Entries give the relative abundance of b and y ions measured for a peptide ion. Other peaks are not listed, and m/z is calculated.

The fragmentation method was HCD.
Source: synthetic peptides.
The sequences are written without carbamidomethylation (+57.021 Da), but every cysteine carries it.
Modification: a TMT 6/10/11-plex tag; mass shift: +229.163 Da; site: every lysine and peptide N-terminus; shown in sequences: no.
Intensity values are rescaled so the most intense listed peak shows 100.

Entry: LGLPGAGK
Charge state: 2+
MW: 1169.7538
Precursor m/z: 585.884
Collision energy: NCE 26
329.71 / 3.00 = y5 2+
343.25 / 17.00 = b1
376.28 / 2.00 = y1
400.28 / 12.00 = b2
433.30 / 6.00 = y2
504.33 / 2.00 = y3
513.36 / 79.00 = b3
561.36 / 4.00 = y4
610.41 / 2.00 = b4
658.41 / 100.00 = y5
738.47 / 4.00 = b6
771.49 / 4.00 = y6
828.51 / 21.00 = y7

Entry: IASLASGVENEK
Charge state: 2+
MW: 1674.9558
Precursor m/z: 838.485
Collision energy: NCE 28
343.25 / 97.02 = b1
376.28 / 56.98 = y1
414.29 / 60.99 = b2
501.32 / 46.00 = b3
505.32 / 25.00 = y2
614.41 / 68.02 = b4
619.36 / 50.00 = y3
685.44 / 75.98 = b5
748.40 / 50.00 = y4
772.48 / 52.00 = b6
847.47 / 22.00 = y5
904.49 / 43.99 = y6
928.57 / 37.99 = b8
991.53 / 100.00 = y7
1057.61 / 32.01 = b9
1062.56 / 81.98 = y8
1171.65 / 17.00 = b10
1175.65 / 25.00 = y9
1262.68 / 46.00 = y10
1300.69 / 32.01 = b11
1333.72 / 83.01 = y11

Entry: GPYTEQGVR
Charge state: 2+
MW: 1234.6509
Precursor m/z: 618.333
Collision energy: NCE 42
175.12 / 100.00 = y1
287.19 / 49.00 = b1
331.21 / 21.00 = y3
459.27 / 71.00 = y4
475.24 / 13.00 = y8 2+
547.31 / 43.99 = b3
648.36 / 52.98 = b4
777.40 / 56.01 = b5
905.46 / 28.00 = b6
949.47 / 42.99 = y8
962.48 / 38.99 = b7

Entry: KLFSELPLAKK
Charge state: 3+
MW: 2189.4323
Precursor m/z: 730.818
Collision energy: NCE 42
294.22 / 8.00 = b1 2+
350.76 / 13.00 = b2 2+
367.27 / 4.00 = y2 2+
376.28 / 52.98 = y1
402.79 / 12.00 = y3 2+
424.29 / 14.00 = b3 2+
459.33 / 3.00 = y4 2+
467.81 / 24.00 = b4 2+
507.86 / 58.01 = y5 2+
532.33 / 100.00 = b5 2+
564.40 / 13.00 = y6 2+
587.43 / 43.99 = b1
588.87 / 31.01 = b6 2+
628.92 / 3.00 = y7 2+
637.40 / 8.00 = b7 2+
693.94 / 4.00 = b8 2+
700.51 / 15.00 = b2
733.53 / 21.00 = y2
745.97 / 3.00 = y9 2+
802.51 / 2.00 = y10 2+
804.57 / 24.00 = y3
847.58 / 13.00 = b3
908.09 / 5.00 = b10 2+
917.65 / 13.00 = y4
934.61 / 10.00 = b4
1014.71 / 60.99 = y5
1063.66 / 39.99 = b5
1127.79 / 6.00 = y6
1176.74 / 21.00 = b6
1256.83 / 3.00 = y7
1343.87 / 3.00 = y8
1386.88 / 4.00 = b8
1457.91 / 4.00 = b9
1490.93 / 3.00 = y9

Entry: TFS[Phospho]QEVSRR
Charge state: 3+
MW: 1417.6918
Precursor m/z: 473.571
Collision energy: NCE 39
175.12 / 100.00 = y1
209.63 / 6.00 = y3 2+
259.16 / 58.98 = y4 2+
323.69 / 8.00 = y5 2+
331.22 / 52.98 = y2
387.71 / 10.00 = y6 2+
418.25 / 21.00 = y3
478.29 / 29.00 = b2
517.32 / 15.00 = y4
646.36 / 7.00 = y5